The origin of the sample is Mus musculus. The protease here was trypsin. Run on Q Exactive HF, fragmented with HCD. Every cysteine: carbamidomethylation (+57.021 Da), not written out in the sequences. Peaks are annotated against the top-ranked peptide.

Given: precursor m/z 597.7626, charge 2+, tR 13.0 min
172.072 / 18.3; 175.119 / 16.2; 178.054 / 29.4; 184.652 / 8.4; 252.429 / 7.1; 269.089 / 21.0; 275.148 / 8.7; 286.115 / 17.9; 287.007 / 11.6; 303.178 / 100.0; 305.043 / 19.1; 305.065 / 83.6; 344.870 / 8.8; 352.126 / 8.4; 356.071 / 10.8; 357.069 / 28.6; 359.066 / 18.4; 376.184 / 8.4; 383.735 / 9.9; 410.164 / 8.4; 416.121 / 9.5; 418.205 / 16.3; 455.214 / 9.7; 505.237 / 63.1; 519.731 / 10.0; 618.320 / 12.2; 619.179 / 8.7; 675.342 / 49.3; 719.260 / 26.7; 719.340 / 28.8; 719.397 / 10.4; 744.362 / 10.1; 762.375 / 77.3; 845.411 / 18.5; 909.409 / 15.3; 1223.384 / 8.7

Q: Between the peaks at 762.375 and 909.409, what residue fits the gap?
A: The observed gap, 147.034, agrees with the residue mass of methionine (M) with oxidation, 147.035.

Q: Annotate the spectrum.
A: 175.12: y(1) | 303.18: y(2) | 418.21: y(3) | 505.24: y(4) | 618.32: y(5) | 675.34: y(6) | 762.38: y(7) | 909.41: y(8) | 455.21: y(8)^2 | 172.07: b(2) | 286.12: b(3) | 744.36: y(7)-H2O | 845.41: y(8)-CH4SO | 269.09: b(3)-NH3 | 416.12: b(4)-NH3

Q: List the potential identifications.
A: NGNM(+15.99)SGISDQR (99%)

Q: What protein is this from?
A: Heparin cofactor 2 (Serpind1, P49182), residues 400 to 410.

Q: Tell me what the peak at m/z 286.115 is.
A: m/z 286.115 corresponds to b(3), i.e. the first 3 residues (NGN), charge 1+.